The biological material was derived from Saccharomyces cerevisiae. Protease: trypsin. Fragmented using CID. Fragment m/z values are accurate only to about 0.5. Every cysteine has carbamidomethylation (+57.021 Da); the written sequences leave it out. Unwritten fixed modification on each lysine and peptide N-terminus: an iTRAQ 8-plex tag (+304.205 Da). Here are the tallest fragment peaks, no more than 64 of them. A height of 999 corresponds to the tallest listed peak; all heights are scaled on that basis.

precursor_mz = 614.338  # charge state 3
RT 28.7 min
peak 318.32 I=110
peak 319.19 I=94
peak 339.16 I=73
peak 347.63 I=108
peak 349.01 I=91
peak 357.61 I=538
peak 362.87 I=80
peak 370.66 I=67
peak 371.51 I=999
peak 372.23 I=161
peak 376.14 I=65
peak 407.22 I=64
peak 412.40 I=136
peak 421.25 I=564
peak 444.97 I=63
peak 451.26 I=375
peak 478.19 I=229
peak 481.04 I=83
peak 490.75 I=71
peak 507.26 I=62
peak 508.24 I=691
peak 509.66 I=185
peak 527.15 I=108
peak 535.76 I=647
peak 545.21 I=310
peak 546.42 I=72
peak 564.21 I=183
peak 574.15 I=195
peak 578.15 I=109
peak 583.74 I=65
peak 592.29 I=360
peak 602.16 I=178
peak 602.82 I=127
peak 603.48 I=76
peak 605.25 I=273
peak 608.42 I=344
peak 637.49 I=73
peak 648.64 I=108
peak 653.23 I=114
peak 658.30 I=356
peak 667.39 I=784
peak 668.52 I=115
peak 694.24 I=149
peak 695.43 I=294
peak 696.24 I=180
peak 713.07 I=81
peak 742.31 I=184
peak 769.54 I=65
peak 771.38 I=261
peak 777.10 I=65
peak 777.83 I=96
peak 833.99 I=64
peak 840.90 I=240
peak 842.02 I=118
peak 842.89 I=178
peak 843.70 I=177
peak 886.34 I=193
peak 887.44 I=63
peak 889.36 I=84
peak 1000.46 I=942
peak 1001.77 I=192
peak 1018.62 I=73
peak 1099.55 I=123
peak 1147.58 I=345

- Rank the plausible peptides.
  WNHVNDLIEQIR (confident, 99%)

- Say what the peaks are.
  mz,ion
371.51,b3(2+)
421.25,b4(2+)
451.26,y11(3+)
478.19,b5(2+)
535.76,b6(2+)
545.21,y4
592.29,b7(2+)
605.25,b2
608.42,parent-H2O(3+)
648.64,b8(2+)
658.30,y5
742.31,b3
771.38,y6
777.83,b10(2+)
833.99,b11(2+)
886.34,y7
887.44,y7 13C
1000.46,y8
1099.55,y9

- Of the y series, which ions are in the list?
  y4, y5, y6, y7, y8, y9 and y11.

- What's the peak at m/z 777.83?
  m/z 777.83, ion b10(2+), the first 10 residues (WNHVNDLIEQ), charge 2+.